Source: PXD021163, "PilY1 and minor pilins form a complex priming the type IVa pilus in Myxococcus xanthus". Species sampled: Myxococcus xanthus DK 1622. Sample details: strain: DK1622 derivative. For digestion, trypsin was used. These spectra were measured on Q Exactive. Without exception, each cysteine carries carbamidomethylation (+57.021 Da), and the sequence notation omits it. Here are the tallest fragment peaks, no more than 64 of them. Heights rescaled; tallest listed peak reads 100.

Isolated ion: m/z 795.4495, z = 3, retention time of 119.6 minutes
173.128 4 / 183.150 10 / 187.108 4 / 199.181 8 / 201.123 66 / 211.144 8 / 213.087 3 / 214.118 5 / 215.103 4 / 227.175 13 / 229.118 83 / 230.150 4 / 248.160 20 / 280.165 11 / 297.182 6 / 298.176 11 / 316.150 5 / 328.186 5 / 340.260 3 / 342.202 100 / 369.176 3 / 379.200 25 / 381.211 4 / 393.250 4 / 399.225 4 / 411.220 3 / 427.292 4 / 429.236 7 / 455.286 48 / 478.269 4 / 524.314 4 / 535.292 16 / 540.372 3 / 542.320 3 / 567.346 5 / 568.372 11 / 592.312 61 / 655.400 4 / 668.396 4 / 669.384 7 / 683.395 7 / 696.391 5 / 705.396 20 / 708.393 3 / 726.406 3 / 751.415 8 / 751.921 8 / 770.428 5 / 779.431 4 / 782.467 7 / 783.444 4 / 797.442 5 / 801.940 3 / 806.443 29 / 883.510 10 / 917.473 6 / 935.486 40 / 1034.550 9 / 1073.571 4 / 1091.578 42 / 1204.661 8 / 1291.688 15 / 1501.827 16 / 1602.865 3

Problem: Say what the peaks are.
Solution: 248.160 y2 +TK; 379.200 y3 +M; 478.269 y4 +V; 535.292 y5 +G; 592.312 y6 +G; 705.396 y7 +L; 806.443 y8 +T; 935.486 y9 +E; 1034.550 y10 +V; 1091.578 y11 +G; 1204.661 y12 +L; 1291.688 y13 +S; 1501.827 y15 +PL; 751.415 y15++; 1602.865 y16 +T; 801.940 y16++; 229.118 b2 +DI; 342.202 b3 +L; 455.286 b4 +L; 568.372 b5 +L; 683.395 b6 +D; 782.467 b7 +V; 883.510 b8 +T; 230.150 y2-H2O; 917.473 y9-H2O; 1073.571 y11-H2O; 201.123 a2; 427.292 a4; 540.372 a5; 655.400 a6; 183.150 PL-CO internal; 187.108 DV-CO internal; 199.181 IL-CO internal; 211.144 PL internal; 214.118 GGV internal; 215.103 DV internal; 227.175 IL internal; 280.165 VTP-H2O internal; 298.176 VTP internal; 316.150 DVT internal; 328.186 LDV internal; 340.260 ILL internal; 399.225 TPLS internal; 429.236 LDVT internal; 567.346 PLSLGV internal; 751.921 y15++ isotope

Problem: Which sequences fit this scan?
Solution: DILLLDVTPLSLGVETLGGVMTK [99%]

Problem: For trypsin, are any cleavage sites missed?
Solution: No site was missed.